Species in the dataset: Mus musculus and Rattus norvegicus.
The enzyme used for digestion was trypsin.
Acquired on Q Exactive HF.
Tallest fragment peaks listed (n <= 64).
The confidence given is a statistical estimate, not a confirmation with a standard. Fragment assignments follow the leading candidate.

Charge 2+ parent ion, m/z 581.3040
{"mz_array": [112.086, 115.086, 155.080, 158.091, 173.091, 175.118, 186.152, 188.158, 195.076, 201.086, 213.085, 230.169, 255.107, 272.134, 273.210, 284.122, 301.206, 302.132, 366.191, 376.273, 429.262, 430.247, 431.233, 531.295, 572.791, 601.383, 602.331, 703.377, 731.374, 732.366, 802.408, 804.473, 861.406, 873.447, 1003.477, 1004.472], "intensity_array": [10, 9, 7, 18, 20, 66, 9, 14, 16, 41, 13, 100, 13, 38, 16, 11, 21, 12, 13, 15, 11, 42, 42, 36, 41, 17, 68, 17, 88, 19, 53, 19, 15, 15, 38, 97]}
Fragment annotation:
mz,ion
175.118,y1+ +R
431.233,y4+ +AAN
732.366,y7+ +TAE
861.406,y8+ +E
301.206,b1+ +[TMT6plex]-A
430.247,b2+ +E
531.295,b3+ +T
602.331,b4+ +A
731.374,b5+ +E
802.408,b6+ +A
873.447,b7+ +A
158.091,y1-NH3+
272.134,y2-NH3+
273.210,a1+
703.377,a5+
572.791,precursor-NH3++
155.080,internal-TA-H2O
173.091,internal-TA
201.086,internal-AE
284.122,internal-ETA-H2O
302.132,internal-ETA
112.086,R-NH3 immonium
230.169,cleaved tag
Candidate sequences: {"[TMT6plex]-AETAEAANR": "99%"}
Theoretical neutral mass: 1160.5989 Da
Precursor error: -4.7 ppm
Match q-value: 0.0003
Observed mass: 1160.593 Da
Stretches of unproven order: none